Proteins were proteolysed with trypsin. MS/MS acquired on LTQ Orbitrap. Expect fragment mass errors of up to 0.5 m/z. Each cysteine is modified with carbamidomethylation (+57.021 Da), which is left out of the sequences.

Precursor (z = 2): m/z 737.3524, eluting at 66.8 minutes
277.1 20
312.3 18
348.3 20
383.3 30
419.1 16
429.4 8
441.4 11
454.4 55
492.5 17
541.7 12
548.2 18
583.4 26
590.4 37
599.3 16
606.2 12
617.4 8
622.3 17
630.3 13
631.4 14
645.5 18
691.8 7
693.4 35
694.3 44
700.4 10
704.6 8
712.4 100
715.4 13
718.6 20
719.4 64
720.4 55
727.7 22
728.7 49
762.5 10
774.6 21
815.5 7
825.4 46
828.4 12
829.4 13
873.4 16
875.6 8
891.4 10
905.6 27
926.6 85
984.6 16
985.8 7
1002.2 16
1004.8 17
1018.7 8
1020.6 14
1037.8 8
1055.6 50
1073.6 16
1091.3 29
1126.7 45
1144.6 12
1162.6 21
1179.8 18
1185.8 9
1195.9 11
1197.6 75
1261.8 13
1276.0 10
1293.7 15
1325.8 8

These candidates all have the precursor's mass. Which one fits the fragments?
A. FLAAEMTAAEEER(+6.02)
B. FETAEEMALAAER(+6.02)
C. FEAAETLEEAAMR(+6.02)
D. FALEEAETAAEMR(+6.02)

FEAAETLEEAAMR(+6.02), choice C. Per candidate, the matched b and y ions number 1 for A, 4 for B, 21 for C and 7 for D.

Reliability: 99%
Annotation: 312.3 y2 +MR(+6.02); 383.3 y3 +A; 454.4 y4 +A; 583.4 y5 +E; 712.4 y6 +E; 825.4 y7 +L; 926.6 y8 +T; 1055.6 y9 +E; 1126.7 y10 +A; 1197.6 y11 +A; 599.3 y11++; 277.1 b2 +FE; 348.3 b3 +A; 419.1 b4 +A; 548.2 b5 +E; 762.5 b7 +TL; 891.4 b8 +E; 1020.6 b9 +E; 1162.6 b11 +AA; 1293.7 b12 +M; 631.4 b6-H2O; 873.4 b8-H2O; 1073.6 b10-H2O; 1144.6 b11-H2O; 728.7 precursor-H2O++